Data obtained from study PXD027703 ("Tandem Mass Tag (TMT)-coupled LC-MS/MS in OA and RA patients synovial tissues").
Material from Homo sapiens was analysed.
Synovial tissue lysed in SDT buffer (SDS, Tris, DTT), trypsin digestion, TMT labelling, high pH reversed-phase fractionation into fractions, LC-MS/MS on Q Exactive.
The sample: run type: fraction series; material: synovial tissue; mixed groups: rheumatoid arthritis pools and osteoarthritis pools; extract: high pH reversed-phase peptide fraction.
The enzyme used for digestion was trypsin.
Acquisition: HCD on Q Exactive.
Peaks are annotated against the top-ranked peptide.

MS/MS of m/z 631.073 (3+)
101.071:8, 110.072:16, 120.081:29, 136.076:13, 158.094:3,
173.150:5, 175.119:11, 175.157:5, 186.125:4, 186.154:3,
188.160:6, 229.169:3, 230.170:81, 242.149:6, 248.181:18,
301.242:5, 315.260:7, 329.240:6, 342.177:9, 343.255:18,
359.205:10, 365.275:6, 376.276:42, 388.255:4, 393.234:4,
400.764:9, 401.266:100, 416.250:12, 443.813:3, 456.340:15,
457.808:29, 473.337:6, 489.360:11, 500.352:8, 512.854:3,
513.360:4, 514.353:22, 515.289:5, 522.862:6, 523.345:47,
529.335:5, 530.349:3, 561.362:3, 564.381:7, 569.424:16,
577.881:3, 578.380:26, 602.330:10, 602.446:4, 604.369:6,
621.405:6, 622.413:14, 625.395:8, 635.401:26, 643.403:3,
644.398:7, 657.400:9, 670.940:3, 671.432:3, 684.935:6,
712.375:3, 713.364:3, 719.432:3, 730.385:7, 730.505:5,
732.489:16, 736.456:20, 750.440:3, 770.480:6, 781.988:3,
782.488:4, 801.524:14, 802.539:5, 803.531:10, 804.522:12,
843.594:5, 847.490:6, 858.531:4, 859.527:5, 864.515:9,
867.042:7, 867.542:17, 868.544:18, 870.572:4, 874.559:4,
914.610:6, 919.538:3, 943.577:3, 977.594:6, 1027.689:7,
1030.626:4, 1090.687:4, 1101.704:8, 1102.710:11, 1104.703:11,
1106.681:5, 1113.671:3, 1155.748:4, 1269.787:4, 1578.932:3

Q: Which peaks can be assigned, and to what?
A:
376.276,y1 +K[+229.1629]
523.345,y2 +F
622.413,y3 +V
736.456,y4 +N
864.515,y5 +Q
977.594,y6 +L
1090.687,y7 +I
781.988,y9(2+) +K[+229.1629]D
329.240,b1 +[+229.1629]-V
801.524,b3 +K[+229.1629]D
401.266,b3(2+)
914.610,b4 +I
457.808,b4(2+)
1027.689,b5 +L
514.353,b5(2+)
1155.748,b6 +Q
578.380,b6(2+)
1269.787,b7 +N
635.401,b7(2+)
684.935,b8(2+) +V
719.432,y4-NH3
847.490,y5-NH3
301.242,a1
625.395,parent-NH3(3+)
242.149,internal-LQ
342.177,internal-QNV
101.071,Q immonium
120.081,F immonium
230.170,tag ion
782.488,y9(2+) isotope

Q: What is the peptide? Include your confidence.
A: [+229.1629]-VK[+229.1629]DILQNVFK[+229.1629] - 0.99
Probable second peptide in the scan: [+229.1629]-LLIYAASSLQSGVPSR, 3+, precursor 631.03. Ions: y1 175.119, y3 359.205, b2 456.340, b3 569.424, y6 602.330, y7 730.385, b4 732.489, b6 874.559